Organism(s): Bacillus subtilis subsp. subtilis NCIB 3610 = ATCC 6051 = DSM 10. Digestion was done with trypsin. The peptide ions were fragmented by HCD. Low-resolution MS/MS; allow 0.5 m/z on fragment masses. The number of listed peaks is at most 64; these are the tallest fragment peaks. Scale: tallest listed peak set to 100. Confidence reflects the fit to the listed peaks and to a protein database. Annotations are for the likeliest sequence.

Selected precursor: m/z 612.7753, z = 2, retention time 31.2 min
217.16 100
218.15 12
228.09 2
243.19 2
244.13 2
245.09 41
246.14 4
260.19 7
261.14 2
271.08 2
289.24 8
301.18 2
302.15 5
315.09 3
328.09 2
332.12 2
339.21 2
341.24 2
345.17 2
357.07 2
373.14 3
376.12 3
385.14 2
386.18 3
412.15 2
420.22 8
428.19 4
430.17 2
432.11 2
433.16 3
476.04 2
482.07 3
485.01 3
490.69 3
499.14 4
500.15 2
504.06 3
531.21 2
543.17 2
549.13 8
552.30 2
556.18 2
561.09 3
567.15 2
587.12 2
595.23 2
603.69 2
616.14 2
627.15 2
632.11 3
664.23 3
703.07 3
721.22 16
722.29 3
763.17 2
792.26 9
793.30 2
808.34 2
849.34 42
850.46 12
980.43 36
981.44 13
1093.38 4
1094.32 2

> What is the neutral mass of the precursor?
Evaluating 2 × (m/z − 1.00728) gives 1223.536 Da.

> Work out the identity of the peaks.
218.15: y2 +AK, 289.24: y3 +A, 420.22: y4 +M, 549.13: y5 +E, 664.23: y6 +D, 721.22: y7 +G, 792.26: y8 +A, 849.34: y9 +G, 980.43: y10 +M, 490.69: y10^2, 1093.38: y11 +L, 245.09: b2 +ML, 376.12: b3 +M, 433.16: b4 +G, 561.09: b6 +AG, 271.08: y3-18, 531.21: y5-18, 228.09: b2-17, 543.17: b6-18, 217.16: a2, 603.69: parent-18^2, 722.29: y7 isotope, 793.30: y8 isotope, 850.46: y9 isotope, 981.44: y10 isotope, 1094.32: y11 isotope

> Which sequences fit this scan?
MLMGAGDEMAAK, 99%

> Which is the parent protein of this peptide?
Acetyl-coenzyme A synthetase (acsA, P39062), residues 309 to 320.